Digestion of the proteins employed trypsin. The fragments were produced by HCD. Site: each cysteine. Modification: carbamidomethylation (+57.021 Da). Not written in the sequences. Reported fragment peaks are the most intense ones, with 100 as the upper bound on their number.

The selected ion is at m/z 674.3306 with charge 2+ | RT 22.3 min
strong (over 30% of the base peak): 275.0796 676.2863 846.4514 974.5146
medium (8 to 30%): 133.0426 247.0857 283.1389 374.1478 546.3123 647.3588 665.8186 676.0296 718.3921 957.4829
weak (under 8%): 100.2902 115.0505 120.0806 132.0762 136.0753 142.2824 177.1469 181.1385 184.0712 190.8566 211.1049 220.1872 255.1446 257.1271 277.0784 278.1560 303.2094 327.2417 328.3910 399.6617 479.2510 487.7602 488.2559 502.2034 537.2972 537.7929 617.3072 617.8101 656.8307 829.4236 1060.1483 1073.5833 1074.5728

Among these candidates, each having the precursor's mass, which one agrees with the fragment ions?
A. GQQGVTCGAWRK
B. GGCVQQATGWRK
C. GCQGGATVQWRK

B = GGCVQQATGWRK. For the b and y ions, the match counts are 1 for A, 14 for B and 1 for C.

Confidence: 99%
Marked peaks: b_2 = 115.0505; imm. C(cam) = 133.0426; a_3 = 247.0857; b_3 = 275.0796; y_2 = 303.2094; b_4 = 374.1478; y_8-NH3++ = 479.2510; y_8++ = 487.7602; b_5 = 502.2034; y_9++ = 537.2972; y_4 = 546.3123; y_10++ = 617.3072; y_10++ 13C = 617.8101; y_5 = 647.3588; parent-NH3++ = 665.8186; y_6 = 718.3921; y_7-NH3 = 829.4236; y_7 = 846.4514; y_8-NH3 = 957.4829; y_8 = 974.5146; y_9 = 1073.5833